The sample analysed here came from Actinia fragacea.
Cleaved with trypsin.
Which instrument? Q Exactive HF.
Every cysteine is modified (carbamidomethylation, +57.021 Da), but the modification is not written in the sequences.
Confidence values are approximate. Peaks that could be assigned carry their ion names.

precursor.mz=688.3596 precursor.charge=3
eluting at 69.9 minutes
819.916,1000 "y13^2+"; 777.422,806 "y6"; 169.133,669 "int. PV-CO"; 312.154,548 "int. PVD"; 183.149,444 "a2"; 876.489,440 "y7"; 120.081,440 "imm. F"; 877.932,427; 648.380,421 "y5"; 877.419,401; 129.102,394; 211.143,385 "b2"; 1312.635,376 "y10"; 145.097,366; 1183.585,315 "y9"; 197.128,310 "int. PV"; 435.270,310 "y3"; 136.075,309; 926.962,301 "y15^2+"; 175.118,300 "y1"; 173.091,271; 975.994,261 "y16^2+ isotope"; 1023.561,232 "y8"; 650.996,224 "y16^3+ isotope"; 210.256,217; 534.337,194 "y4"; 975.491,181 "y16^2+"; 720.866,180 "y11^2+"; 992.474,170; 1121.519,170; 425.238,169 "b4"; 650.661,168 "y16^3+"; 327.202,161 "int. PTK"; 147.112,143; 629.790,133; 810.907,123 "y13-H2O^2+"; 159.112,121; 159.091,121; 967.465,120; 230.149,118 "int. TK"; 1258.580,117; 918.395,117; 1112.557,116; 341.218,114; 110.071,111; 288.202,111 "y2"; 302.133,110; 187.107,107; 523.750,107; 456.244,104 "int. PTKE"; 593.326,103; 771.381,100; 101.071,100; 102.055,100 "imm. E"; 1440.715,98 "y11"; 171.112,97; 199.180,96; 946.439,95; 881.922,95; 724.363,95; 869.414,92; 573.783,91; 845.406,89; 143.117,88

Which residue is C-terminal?
Arginine, i.e. R.

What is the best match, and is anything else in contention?
1. LPVDPTKECFVENVFLR (confident)